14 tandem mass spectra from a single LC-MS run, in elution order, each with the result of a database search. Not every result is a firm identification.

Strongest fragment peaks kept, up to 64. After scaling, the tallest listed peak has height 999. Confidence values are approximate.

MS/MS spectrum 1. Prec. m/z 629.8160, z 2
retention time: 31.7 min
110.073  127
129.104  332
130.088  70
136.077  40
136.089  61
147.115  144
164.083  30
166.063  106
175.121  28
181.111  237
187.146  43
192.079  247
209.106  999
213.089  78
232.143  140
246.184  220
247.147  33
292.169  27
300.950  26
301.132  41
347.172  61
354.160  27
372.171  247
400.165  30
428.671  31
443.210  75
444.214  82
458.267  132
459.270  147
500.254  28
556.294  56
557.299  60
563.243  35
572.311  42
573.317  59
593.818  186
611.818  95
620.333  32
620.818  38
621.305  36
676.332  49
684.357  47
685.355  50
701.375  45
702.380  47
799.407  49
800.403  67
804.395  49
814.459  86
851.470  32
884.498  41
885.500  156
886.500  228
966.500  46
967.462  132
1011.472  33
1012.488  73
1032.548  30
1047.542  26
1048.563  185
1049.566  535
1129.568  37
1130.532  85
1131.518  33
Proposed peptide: KYYQLTDN(+0.98)GR
Conf.: very likely, 90%
Modifications: deamidation on N8
Molecular formula: C55H83N15O19
Theoretical neutral mass: 1257.5990 Da
Share of listed intensity explained: 10%
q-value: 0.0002
Observed mass: 1257.617 Da
Residues the ladder does not order: L5-D7
Annotation: 232.143 [y2], 967.462 [y8], 1130.532 [y9], 347.172 [y3], 676.332 [y6], 804.395 [y7], 136.077 [Y immonium], 621.305 [precursor-NH3²⁺], 175.121 [y1], 292.169 [b2]

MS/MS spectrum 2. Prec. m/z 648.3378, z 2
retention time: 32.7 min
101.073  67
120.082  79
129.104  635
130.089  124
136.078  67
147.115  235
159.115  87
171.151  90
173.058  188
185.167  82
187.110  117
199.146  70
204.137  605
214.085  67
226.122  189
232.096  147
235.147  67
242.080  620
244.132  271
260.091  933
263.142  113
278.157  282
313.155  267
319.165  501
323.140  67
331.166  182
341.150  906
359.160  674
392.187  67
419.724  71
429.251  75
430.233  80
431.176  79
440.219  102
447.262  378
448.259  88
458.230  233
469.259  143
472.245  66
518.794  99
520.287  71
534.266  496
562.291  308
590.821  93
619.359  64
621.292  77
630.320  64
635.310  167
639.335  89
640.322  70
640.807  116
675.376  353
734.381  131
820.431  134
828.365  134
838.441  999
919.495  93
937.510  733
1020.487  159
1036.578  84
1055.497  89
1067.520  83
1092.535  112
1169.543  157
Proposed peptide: DGSVVYIDKN(+0.98)GK
Conf.: near certain, 99%
Modifications: deamidation on N10
Molecular formula: C56H90N14O21
Theoretical neutral mass: 1294.6405 Da
Share of listed intensity explained: 79%
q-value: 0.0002
Observed mass: 1294.661 Da
Residues the ladder does not order: none
Annotation: 838.441 [y7], 260.091 [b3], 341.150 [b4-H2O], 937.510 [y8], 359.160 [b4], 129.104 [y1-H2O], 242.080 [b3-H2O], 204.137 [y2], 319.165 [y3], 447.262 [y4], 675.376 [y6], 562.291 [y5], 244.132 [int(DK)], 147.115 [y1], 458.230 [b5], 173.058 [b2], 331.166 [a4], 232.096 [a3], 469.259 [y8²⁺], 820.431 [y7-H2O], 734.381 [b7], 130.089 [y1-NH3], 187.110 [y2-NH3], 263.142 [int(VY)], 1092.535 [b10], 440.219 [b5-H2O], 518.794 [y9²⁺], 590.821 [y11²⁺], 919.495 [y8-H2O], 171.151 [int(VV-CO)], 639.335 [precursor-H2O²⁺], 1036.578 [y9], 430.233 [y4-NH3], 621.292 [b6], 429.251 [y4-H2O], 419.724 [y7²⁺], 520.287 [int(YIDK)], 199.146 [int(VV)], 235.147 [int(VY-CO)], 136.078 [Y immonium], 392.187 [int(YID)], 472.245 [int(IDKN(+0.98))]

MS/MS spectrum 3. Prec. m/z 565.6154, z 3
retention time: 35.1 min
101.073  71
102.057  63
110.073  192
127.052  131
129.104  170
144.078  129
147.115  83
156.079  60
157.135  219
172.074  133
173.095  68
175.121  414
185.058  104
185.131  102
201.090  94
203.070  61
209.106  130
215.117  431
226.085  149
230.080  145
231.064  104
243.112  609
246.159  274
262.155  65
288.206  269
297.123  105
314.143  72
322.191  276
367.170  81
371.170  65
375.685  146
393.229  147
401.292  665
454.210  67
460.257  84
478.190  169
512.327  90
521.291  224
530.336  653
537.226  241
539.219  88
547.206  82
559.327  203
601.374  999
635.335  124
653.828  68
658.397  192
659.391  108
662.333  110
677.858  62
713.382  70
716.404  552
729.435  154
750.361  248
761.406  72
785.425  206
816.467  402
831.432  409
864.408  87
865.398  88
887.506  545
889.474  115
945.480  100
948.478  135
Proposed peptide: IAHAQNDNN(+0.98)DAELLR
Conf.: near certain, 98%
Modifications: deamidation on N9
Molecular formula: C69H111N23O27
Theoretical neutral mass: 1693.8020 Da
Share of listed intensity explained: 63%
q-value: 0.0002
Observed mass: 1693.824 Da
Residues the ladder does not order: I1-A2
Annotation: 601.374 [y5], 401.292 [y3], 530.336 [y4], 243.112 [int(QN)], 716.404 [y6], 215.117 [int(QN-CO)], 175.121 [y1], 831.432 [y7], 322.191 [b3], 288.206 [y2], 750.361 [b7], 521.291 [b5], 157.135 [a2], 110.073 [H immonium], 393.229 [b4], 375.685 [b7²⁺], 230.080 [int(ND)], 209.106 [int(AH)], 635.335 [b6], 231.064 [int(N(+0.98)D)], 185.131 [b2], 945.480 [y8], 201.090 [int(AE)], 512.327 [y4-H2O], 539.219 [b10-NH3²⁺], 864.408 [b8], 367.170 [b7-NH3²⁺], 101.073 [Q immonium], 173.095 [int(AE-CO)], 102.057 [E immonium], 203.070 [int(N(+0.98)D-CO)]

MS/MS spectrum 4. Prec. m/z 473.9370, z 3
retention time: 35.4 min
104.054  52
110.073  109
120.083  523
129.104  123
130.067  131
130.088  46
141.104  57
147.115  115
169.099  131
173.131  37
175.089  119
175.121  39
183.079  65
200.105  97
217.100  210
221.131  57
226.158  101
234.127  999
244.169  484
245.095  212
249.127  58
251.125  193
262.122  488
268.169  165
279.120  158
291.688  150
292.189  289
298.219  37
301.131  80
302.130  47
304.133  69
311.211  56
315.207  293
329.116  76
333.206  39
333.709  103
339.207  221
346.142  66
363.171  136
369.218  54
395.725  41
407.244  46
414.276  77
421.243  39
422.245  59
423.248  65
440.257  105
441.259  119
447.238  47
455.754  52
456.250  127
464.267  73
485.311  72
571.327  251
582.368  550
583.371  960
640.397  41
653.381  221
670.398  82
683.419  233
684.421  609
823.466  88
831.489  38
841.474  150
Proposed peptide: no reliable match
Observed mass: 1418.789 Da

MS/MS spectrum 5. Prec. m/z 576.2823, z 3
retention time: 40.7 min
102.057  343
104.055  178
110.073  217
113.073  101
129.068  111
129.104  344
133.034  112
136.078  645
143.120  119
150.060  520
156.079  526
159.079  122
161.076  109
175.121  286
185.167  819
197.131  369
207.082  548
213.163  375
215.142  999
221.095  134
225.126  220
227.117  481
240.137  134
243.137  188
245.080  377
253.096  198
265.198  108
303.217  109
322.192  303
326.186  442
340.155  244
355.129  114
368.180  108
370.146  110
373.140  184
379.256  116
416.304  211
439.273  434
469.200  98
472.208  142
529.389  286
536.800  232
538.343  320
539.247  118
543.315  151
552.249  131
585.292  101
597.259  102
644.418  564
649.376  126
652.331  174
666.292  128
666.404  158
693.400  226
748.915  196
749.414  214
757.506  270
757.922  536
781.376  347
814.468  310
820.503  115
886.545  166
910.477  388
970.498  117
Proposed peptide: unassigned
Observed mass: 1725.825 Da

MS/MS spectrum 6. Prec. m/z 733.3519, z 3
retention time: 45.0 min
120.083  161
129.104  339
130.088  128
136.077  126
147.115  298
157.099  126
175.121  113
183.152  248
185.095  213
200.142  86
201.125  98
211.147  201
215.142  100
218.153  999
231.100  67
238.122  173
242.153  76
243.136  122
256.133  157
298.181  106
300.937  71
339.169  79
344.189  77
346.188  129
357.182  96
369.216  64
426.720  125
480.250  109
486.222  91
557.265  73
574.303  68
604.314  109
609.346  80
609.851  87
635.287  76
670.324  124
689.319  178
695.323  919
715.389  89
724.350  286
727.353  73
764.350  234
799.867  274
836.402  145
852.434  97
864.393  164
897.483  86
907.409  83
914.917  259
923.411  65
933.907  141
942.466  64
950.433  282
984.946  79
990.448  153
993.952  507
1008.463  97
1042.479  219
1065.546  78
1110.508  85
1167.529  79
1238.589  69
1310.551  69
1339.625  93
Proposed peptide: IPSATEAGMTAAEDTRDFDAK picked at isotope +1
Conf.: near certain, 99%
Modifications: none
Molecular formula: C91H145N25O36S
Theoretical neutral mass: 2196.0005 Da
Share of listed intensity explained: 72%
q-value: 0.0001
Observed mass: 2197.034 Da (M+1 peak)
Residues the ladder does not order: G8-M9, A12-D14, T15-D17, F18-D19
Annotation: 218.153 [y2], 695.323 [y20³⁺], 993.952 [y19²⁺], 129.104 [y1-H2O], 147.115 [y1], 950.433 [y18²⁺], 799.867 [y15²⁺], 914.917 [y17²⁺], 183.152 [a2], 764.350 [y14²⁺], 1042.479 [y20²⁺], 185.095 [int(PS)], 211.147 [b2], 238.122 [int(PSA-H2O)], 864.393 [y16²⁺], 120.083 [F immonium], 256.133 [int(PSA)], 990.448 [b19²⁺], 130.088 [y1-NH3], 157.099 [int(PS-CO)], 426.720 [y7²⁺], 670.324 [y12²⁺], 480.250 [y4], 298.181 [b3], 201.125 [y2-NH3], 852.434 [y7], 357.182 [int(PSAT)], 1339.625 [y12], 486.222 [int(PSATE)], 200.142 [y2-H2O], 984.946 [y19-H2O²⁺], 1167.529 [y10], 557.265 [int(PSATEA)], 1238.589 [y11], 231.100 [int(TE)], 369.216 [b4]

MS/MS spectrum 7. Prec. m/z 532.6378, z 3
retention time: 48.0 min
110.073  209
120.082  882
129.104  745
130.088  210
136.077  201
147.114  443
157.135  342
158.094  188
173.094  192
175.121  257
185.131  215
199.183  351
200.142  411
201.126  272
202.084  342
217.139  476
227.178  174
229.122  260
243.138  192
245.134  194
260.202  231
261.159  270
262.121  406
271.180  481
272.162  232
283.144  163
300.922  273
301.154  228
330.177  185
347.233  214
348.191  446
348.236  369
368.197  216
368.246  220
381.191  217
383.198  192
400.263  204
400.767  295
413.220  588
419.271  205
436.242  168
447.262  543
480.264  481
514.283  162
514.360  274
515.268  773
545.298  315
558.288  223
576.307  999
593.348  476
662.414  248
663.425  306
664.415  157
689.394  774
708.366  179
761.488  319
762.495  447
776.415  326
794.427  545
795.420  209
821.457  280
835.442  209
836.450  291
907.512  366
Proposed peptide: unidentified
Observed mass: 1594.892 Da

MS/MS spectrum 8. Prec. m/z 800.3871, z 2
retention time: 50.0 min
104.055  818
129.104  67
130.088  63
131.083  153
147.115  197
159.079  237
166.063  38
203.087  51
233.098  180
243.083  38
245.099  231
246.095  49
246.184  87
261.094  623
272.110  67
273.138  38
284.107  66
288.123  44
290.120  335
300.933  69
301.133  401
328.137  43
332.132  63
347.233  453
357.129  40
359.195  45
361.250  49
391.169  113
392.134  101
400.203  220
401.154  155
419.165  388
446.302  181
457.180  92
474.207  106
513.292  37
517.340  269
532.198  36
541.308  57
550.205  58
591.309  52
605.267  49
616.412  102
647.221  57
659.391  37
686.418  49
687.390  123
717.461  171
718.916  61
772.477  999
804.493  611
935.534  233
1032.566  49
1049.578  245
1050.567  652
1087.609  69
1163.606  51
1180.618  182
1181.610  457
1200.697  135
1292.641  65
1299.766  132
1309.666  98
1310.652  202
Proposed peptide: SAMEMN(+0.98)MSTVAVTVK
Conf.: near certain, 99%
Modifications: deamidation on N6
Molecular formula: C65H114N16O24S3
Theoretical neutral mass: 1598.7354 Da
Share of listed intensity explained: 66%
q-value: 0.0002
Observed mass: 1598.760 Da
Residues the ladder does not order: S1-A2
Annotation: 104.055 [M immonium], 1050.567 [y10], 261.094 [int(ME)], 804.493 [y8], 1181.610 [y11], 347.233 [y3], 419.165 [b4], 290.120 [b3], 517.340 [y5], 159.079 [b2], 935.534 [y9], 1310.652 [y12], 147.115 [y1], 446.302 [y4], 233.098 [int(ME-CO)], 717.461 [y7], 401.154 [b4-H2O], 131.083 [a2], 391.169 [a4], 616.412 [y6], 392.134 [int(MEM)], 246.184 [y2], 129.104 [y1-H2O], 272.110 [b3-H2O], 1292.641 [y12-H2O], 130.088 [y1-NH3], 332.132 [int(AME)], 550.205 [b5], 647.221 [b6-H2O], 591.309 [y11²⁺], 1163.606 [y11-H2O], 203.087 [int(AM)], 359.195 [int(STVA)], 243.083 [int(ME-H2O)], 532.198 [b5-H2O]

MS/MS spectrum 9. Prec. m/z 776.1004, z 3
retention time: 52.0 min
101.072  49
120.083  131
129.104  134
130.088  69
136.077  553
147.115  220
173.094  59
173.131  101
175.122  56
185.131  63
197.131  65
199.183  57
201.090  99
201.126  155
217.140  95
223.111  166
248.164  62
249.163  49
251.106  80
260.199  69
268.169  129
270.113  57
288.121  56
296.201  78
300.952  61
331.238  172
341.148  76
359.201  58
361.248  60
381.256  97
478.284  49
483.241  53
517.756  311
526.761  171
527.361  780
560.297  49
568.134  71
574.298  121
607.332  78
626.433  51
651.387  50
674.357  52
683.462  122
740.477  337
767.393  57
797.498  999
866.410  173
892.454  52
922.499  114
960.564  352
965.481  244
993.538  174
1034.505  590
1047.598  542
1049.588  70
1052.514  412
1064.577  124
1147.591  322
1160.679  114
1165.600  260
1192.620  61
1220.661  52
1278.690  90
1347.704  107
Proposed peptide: AAVVHEGSDVSIISYGGGVPVALK picked at isotope +1
Conf.: near certain, 99%
Modifications: none
Molecular formula: C104H169N27O33
Theoretical neutral mass: 2324.2376 Da
Share of listed intensity explained: 81%
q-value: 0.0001
Observed mass: 2325.279 Da (M+1 peak)
Residues the ladder does not order: A1-H5, G7-D9, P20-V21
Annotation: 797.498 [y9], 527.361 [y5], 1034.505 [b11-H2O], 136.077 [Y immonium], 1047.598 [y11], 1052.514 [b11], 960.564 [y10], 740.477 [y8], 1147.591 [b12-H2O], 517.756 [b11-H2O²⁺], 1165.600 [b12], 965.481 [b10], 147.115 [y1], 866.410 [b9], 331.238 [y3], 526.761 [b11²⁺], 223.111 [int(SY-CO)], 201.126 [int(SI)], 129.104 [y1-H2O], 268.169 [int(PVA)], 574.298 [b12-H2O²⁺], 1160.679 [y12], 1347.704 [b14-H2O], 173.131 [int(SI-CO)], 381.256 [int(PVAL)], 1278.690 [b13], 251.106 [int(SY)], 296.201 [int(VPV)], 607.332 [b6], 130.088 [y1-NH3], 260.199 [y2], 197.131 [int(VP)], 185.131 [int(AL)], 483.241 [b10²⁺], 674.357 [b14-H2O²⁺], 626.433 [y6], 478.284 [b5]

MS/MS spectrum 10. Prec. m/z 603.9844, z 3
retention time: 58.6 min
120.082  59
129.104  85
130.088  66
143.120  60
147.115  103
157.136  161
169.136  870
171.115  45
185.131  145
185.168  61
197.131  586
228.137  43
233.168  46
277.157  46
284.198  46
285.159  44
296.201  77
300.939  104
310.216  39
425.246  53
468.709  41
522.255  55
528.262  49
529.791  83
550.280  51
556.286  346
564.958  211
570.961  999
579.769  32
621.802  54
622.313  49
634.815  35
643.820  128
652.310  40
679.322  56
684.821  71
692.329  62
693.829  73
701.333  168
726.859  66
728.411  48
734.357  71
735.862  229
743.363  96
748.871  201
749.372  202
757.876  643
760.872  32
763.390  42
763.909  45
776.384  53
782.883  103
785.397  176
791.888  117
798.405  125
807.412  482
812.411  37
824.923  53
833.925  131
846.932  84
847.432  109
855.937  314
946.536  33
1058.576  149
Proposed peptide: VPVIDGSVTELTATLEK and a calcium ion in place of two protons (+37.947 Da), position not fixed by the fragments
Conf.: toss-up, 40%
Runners-up: anything else (toss-up, 60%)
Observed mass: 1808.931 Da
Annotation: 570.961 [y16³⁺], 169.136 [a2], 757.876 [y14²⁺], 197.131 [b2], 807.412 [y15²⁺], 855.937 [y16²⁺], 749.372 [y14-H2O²⁺ iso1], 748.871 [y14-H2O²⁺], 701.333 [y13²⁺], 643.820 [y12²⁺], 798.405 [y15-H2O²⁺], 847.432 [y16-NH3²⁺], 147.115 [y1], 129.104 [y1-H2O], 846.932 [y16-H2O²⁺], 296.201 [b3], 130.088 [y1-NH3], 692.329 [y13-H2O²⁺], 522.255 [y9²⁺], 425.246 [int(PVID)], 310.216 [int(PVI)], 634.815 [y12-H2O²⁺]

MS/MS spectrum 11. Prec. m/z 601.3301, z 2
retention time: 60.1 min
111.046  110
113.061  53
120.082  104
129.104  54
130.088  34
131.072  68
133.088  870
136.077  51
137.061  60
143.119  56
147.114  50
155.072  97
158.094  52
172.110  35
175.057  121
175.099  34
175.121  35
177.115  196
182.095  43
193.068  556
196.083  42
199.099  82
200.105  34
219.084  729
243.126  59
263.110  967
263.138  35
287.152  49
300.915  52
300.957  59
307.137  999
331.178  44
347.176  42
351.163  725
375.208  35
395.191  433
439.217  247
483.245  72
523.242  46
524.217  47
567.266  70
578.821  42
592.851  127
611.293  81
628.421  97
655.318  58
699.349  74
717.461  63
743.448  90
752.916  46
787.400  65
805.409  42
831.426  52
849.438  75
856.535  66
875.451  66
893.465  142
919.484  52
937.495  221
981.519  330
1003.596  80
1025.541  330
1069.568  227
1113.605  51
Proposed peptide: no reliable match
Observed mass: 1200.646 Da

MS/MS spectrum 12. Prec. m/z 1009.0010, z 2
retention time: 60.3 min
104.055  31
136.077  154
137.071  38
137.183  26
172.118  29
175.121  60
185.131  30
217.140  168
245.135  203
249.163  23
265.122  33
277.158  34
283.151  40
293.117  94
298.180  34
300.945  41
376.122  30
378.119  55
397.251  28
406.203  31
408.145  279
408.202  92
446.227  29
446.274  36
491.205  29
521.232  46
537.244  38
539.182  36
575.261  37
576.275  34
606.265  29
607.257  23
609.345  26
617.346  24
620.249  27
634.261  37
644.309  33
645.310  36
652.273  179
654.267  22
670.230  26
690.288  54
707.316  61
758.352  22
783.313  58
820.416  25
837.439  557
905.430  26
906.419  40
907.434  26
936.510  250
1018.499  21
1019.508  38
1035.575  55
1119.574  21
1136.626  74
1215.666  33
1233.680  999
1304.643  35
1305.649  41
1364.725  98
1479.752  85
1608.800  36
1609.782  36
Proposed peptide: MLYEDMPTVVPMYSLAR picked at isotope +1
Conf.: near certain, 99%
Modifications: none
Molecular formula: C90H142N20O26S3
Theoretical neutral mass: 2014.9566 Da
Share of listed intensity explained: 80%
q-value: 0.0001
Observed mass: 2015.987 Da (M+1 peak)
Residues the ladder does not order: M1-L2, P11-M12, S14-A16
Annotation: 1233.680 [y11], 837.439 [y7], 408.145 [int(YED)], 936.510 [y8], 245.135 [b2], 652.273 [b5], 217.140 [a2], 136.077 [Y immonium], 1364.725 [y12], 293.117 [int(YE)], 408.202 [b3], 1479.752 [y13], 1136.626 [y10], 175.121 [y1], 783.313 [b6], 1035.575 [y9], 521.232 [int(LYED)], 537.244 [b4], 634.261 [b5-H2O], 1608.800 [y14], 446.274 [y4], 277.158 [int(LY)], 298.180 [int(PTV)], 1215.666 [y11-H2O], 265.122 [int(YE-CO)], 406.203 [int(LYE)], 104.055 [M immonium], 376.122 [int(EDM)], 185.131 [int(LA)], 397.251 [int(PTVV)], 609.345 [y5], 820.416 [y7-NH3], 617.346 [y11²⁺], 249.163 [int(LY-CO)]

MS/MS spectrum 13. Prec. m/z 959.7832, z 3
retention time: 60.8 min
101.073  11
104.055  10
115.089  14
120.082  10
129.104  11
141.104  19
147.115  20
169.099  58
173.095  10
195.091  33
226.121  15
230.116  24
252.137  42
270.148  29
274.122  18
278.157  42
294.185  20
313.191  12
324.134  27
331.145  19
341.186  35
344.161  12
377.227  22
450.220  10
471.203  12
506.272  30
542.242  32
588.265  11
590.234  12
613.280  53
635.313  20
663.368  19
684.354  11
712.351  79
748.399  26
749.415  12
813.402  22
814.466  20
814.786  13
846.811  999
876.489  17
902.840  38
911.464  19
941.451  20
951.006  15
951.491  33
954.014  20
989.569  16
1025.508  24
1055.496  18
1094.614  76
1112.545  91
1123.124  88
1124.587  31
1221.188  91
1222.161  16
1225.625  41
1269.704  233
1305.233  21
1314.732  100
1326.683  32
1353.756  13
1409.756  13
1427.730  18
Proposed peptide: GHEFAAVTQNM(+15.99)DMTTLSNYLEEVMK picked at isotope +2
Conf.: toss-up, 50%
Runners-up: GHEFAAVTQNMDM(+15.99)TTLSNYLEEVMK picked at isotope +2 (toss-up, 45%)
Observed mass: 2876.328 Da (M+2 peak)
Annotation for the first candidate: 1112.545 [y9], 712.351 [b7], 613.280 [b6], 278.157 [y2], 1225.625 [y10], 195.091 [b2], 1326.683 [y11], 542.242 [b5], 506.272 [y4], 324.134 [b3], 748.399 [y6], 1025.508 [y8], 813.402 [b8], 377.227 [y3], 147.115 [y1], 635.313 [y5], 941.451 [b9], 911.464 [y7], 1055.496 [b10], 1427.730 [y12], 471.203 [b4], 344.161 [int(TQN)], 101.073 [Q immonium], 684.354 [a7], 129.104 [y1-H2O], 120.082 [F immonium], 104.055 [M immonium]

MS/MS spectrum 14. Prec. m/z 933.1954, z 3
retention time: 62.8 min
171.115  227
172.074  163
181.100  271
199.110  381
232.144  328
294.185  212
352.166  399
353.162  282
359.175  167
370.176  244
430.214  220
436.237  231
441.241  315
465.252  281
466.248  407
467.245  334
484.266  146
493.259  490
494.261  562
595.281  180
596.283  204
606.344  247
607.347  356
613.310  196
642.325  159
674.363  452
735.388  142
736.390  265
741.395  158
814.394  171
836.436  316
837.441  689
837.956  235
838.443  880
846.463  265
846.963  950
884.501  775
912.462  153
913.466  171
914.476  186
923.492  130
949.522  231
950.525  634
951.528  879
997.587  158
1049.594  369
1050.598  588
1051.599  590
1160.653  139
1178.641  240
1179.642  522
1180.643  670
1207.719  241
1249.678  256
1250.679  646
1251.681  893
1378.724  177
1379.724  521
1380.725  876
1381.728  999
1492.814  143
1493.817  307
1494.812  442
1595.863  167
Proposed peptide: IGQEVGKPVVSIPFNAYIPIPMGIEK picked at isotope +1
Conf.: very likely, 85%
Runners-up: anything else (long shot, 15%)
Modifications: none
Molecular formula: C131H210N30O35S
Theoretical neutral mass: 2795.5296 Da
Share of listed intensity explained: 14%
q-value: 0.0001
Observed mass: 2796.564 Da (M+1 peak)
Residues the ladder does not order: I1-G2, Q3-I12, F14-A16, P19-I20, P21-K26
Annotation: 884.501 [y8], 674.363 [y6], 1494.812 [y13 iso2], 607.347 [y11-H2O²⁺], 1493.817 [y13 iso1], 1207.719 [b12], 171.115 [b2], 997.587 [y9], 1492.814 [y13], 1160.653 [y10]

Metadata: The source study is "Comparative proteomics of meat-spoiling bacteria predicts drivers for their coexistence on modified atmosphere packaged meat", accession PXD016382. The sample: material: bacterial cells; medium: meat simulation medium; time: exponential growth phase. The proteins had been digested by trypsin. Measured on Q Exactive HF-X (HCD).